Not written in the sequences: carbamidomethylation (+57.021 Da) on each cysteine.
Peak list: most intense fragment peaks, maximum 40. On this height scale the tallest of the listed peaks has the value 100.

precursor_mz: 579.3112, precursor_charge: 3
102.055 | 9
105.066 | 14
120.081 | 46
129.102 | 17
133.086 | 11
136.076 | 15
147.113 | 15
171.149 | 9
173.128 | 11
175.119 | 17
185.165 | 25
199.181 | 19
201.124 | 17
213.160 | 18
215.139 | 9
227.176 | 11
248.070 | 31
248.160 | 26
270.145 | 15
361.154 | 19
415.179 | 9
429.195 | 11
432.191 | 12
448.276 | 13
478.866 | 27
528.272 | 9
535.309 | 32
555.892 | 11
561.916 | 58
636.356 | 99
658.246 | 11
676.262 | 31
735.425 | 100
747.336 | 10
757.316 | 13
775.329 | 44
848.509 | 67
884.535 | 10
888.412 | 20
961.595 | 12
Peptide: SCIAEDVIIVTSSLTK (prob. 99%)
Mods: only the fixed ones; Share of listed intensity explained: 74%; Bond coverage: 12 of 15; Source protein: Coatomer subunit gamma-1 (COPG1, Q9Y678); Protein positions: 96-111; Organism: Homo sapiens; Precursor neutral mass: 1734.912 Da
Peaks accounted for:
147.113  y1
248.160  y2
448.276  y4
535.309  y5
636.356  y6
735.425  y7
848.509  y8
961.595  y9
248.070  b2
361.154  b3
432.191  b4
676.262  b6
775.329  b7
888.412  b8
129.102  y1-H2O
658.246  b6-H2O
757.316  b7-H2O
747.336  a7
173.128  internal VT-CO
185.165  internal VI-CO
199.181  internal II-CO
201.124  internal VT
213.160  internal VI
215.139  internal LT
227.176  internal II
429.195  internal IAED
102.055  Imm-E

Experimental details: Species sampled: Homo sapiens. Conditions of this sample: material: colorectal tissue, microdissected cells (FFPE); clinical group: cancer. Fragmentation type: HCD.